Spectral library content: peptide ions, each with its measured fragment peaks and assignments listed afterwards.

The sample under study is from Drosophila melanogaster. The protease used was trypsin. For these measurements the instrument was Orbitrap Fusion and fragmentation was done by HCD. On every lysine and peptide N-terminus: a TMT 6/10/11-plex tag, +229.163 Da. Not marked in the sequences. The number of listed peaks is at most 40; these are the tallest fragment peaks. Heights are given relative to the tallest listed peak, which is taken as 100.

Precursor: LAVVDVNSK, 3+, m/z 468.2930
826.522;3 b6
791.444;4 y5
774.417;6 y5-NH3
727.453;100 b5
726.452;2
676.417;4 y4
659.391;5 y4-NH3
655.469;3
612.427;20 b4
588.317;4
584.432;2 a4
577.349;47 y3
566.276;2
560.323;28 y3-NH3
559.339;6 y3-H2O
513.358;84 b3
512.356;2
485.364;11 a3
473.291;4
463.306;44 y2
458.280;2
445.296;3 y2-H2O
414.290;61 b2
386.295;5 a2
376.275;28 y1
345.196;2
343.253;21 b1
315.258;7 a1
313.243;2
280.173;2 y3-H2O++
272.152;2
257.662;2
248.180;5
237.149;2
230.170;29 intact tag
215.102;8 internal-VD
214.118;2 internal-VN
187.107;11 internal-VD-CO
176.159;2
169.097;2
Confidence: firm, 99%

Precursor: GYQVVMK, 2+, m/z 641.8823
1127.639;56
1125.632;89
1124.632;46
1110.616;4
1108.609;6
1107.611;5
1053.596;20
996.575;11 y6
925.501;11
907.491;25 b6
879.496;3 a6
833.511;21 y5
816.484;7 y5-NH3
815.501;3
776.450;71 b5
748.455;11 a5
705.453;36 y4
677.381;88 b4
649.386;31 a4
633.369;10 prec-NH3++
632.878;3 prec-H2O++
606.384;66 y3
578.313;100 b3
550.318;24 a3
507.316;69 y2
467.281;6
450.254;40 b2
422.260;31 a2
391.197;3 internal-YQV
376.275;53 y1
349.150;4
292.129;7 internal-YQ
287.191;35 b1
259.196;10 a1
230.170;94 intact tag
188.159;9
186.153;4
176.159;6
175.156;3
136.076;5 imm(Y)
Confidence: firm, 99%

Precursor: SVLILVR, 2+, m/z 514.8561
874.588;65
872.580;76
871.579;74
870.578;23
855.595;7
854.592;4 b6
854.556;4
800.544;19
799.541;13
756.527;52
755.524;42 b5
713.512;11
712.509;8 y6
642.439;94 b4
614.444;18 a4
613.440;10 y5
529.355;96 b3
506.352;8
501.360;11 a3
500.355;8 y4
416.271;37 b2
388.276;12 a2
387.272;6 y3
376.276;5
370.245;9 y3-NH3
326.244;4 internal-VLI
317.202;21 b1
300.192;5
289.207;8 a1
274.187;6 y2
257.161;20 y2-NH3
230.170;35 intact tag
227.176;6 internal-LI
213.160;10 internal-VL
199.181;4 internal-LI-CO
188.160;5
185.165;8 internal-VL-CO
175.119;100 y1
158.093;14 y1-NH3
142.098;7
Confidence: firm, 99%

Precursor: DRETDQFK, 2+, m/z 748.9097
1341.690;27
1339.683;27
1338.683;10
1324.667;9
1322.660;10
1321.661;6
1267.647;5
1139.552;10
996.521;5 y6
944.515;11
867.477;5 y5
846.415;52 b5
829.388;12 b5-NH3
828.405;4 b5-H2O
774.430;4
740.396;48 prec-NH3++
739.903;16 prec-H2O++
731.390;6 b4
727.897;6
726.895;4
718.892;7
708.909;4
699.904;100
691.391;25
690.898;6
671.349;4
651.402;32 y3
634.374;6 y3-NH3
576.813;20 y7++
523.343;6 y2
502.225;5 internal-RETD
501.298;5 b2
459.276;8
376.275;14 y1
345.197;7 b1
230.170;31 intact tag
176.160;7
175.156;4
175.119;6
173.149;4
Confidence: firm, 99%

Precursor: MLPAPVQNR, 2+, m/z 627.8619
1099.602;22
1097.594;39
1096.595;21
1025.558;10
894.517;26 y8
871.474;6
838.507;10 b6
810.512;6 a6
781.433;88 y7
764.406;11 y7-NH3
743.415;6
684.380;7 y6
663.352;8
642.385;51 b4
614.391;6 a4
613.343;17 y5
596.316;16 y5-NH3
579.289;5
571.348;5 b3
548.325;6
515.303;5
474.295;62 b2
446.300;18 a2
439.230;5 internal-PVQN
400.194;7 y3-NH3
383.167;5
382.183;5
376.276;6
366.141;5
361.211;100 b1
333.216;40 a1
325.187;13 internal-PVQ
289.162;5 y2
272.135;9 y2-NH3
230.170;70 intact tag
197.128;5 internal-PV
188.160;5
175.119;22 y1
169.134;6 internal-PV-CO
158.092;6 y1-NH3
Confidence: firm, 99%